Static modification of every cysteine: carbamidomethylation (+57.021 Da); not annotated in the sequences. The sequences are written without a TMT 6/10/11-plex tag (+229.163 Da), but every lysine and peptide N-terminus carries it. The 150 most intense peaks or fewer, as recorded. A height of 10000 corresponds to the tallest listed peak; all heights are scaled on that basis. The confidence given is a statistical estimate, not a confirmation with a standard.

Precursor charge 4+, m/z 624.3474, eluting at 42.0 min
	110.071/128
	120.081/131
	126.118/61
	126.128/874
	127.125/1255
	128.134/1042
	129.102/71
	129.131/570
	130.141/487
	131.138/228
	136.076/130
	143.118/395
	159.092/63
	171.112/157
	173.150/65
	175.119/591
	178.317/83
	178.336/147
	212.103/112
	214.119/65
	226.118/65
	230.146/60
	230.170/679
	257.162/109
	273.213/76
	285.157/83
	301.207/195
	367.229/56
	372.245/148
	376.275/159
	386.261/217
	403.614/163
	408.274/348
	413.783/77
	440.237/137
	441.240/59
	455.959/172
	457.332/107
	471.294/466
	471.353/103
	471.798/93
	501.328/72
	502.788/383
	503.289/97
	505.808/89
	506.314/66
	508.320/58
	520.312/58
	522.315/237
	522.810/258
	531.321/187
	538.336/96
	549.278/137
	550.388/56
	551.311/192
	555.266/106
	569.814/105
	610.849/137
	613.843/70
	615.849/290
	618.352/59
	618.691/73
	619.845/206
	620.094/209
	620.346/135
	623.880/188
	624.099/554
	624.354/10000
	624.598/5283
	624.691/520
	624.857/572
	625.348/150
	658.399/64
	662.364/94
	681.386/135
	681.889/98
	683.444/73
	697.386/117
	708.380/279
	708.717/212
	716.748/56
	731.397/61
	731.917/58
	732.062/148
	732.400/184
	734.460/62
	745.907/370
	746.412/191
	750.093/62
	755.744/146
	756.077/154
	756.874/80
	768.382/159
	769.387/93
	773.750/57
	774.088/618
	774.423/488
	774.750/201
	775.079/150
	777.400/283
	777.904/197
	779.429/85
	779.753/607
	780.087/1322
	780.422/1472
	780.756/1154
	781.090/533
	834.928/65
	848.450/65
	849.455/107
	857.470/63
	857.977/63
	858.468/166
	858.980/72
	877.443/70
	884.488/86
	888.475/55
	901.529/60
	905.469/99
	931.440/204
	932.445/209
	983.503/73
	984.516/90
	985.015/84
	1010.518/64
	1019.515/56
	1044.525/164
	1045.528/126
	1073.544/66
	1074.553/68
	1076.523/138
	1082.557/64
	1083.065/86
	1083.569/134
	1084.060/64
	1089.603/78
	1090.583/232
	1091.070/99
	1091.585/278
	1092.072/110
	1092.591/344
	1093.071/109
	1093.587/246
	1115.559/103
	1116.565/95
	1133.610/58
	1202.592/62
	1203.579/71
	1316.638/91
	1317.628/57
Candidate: AAPKDCFIEVNSKGDR [99%]
Mods: only the fixed ones
Theoretical neutral mass: 2493.3618 Da
Bond coverage: 9 of 15
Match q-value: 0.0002
Protein's organism: Homo sapiens
Observed mass: 2493.360 Da
Residues the ladder does not order: P3-K4, F7-I8, V10-K13, G14-D15
Annotated peaks: 120.081 imm(F) | 126.118 reporter ion | 126.128 reporter ion | 127.125 reporter ion | 128.134 reporter ion | 129.131 reporter ion | 130.141 reporter ion | 131.138 reporter ion | 175.119 y1 | 230.170 whole tag | 273.213 a1 | 301.207 b1 | 372.245 b2 | 413.783 b4++ | 471.294 b5++ | 471.798 b5++ iso1 | 502.788 y7++ | 503.289 y7++ iso1 | 551.311 b6++ | 619.845 p-H2O++++ | 620.094 p-NH3++++ | 620.346 p-NH3++++ iso1 | 681.386 b8++ | 681.889 b8++ iso1 | 697.386 y10++ | 708.380 y14+++ | 708.717 y14+++ iso1 | 716.748 b13+++ | 732.062 y15+++ | 732.400 y15+++ iso1 | 745.907 b9++ | 746.412 b9++ iso1 | 774.088 b15+++ | 774.423 b15+++ iso1 | 777.400 y11++ | 777.904 y11++ iso1 | 877.443 PKDCF internal | 888.475 y6-NH3 | 1133.610 y8

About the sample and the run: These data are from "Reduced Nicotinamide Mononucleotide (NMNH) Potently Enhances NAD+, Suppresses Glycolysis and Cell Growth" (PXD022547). Biological source: Homo sapiens. Sample details: material: cultured cells. Cleavage enzyme: trypsin. The spectra come from Orbitrap Fusion Lumos, and fragmentation was by HCD.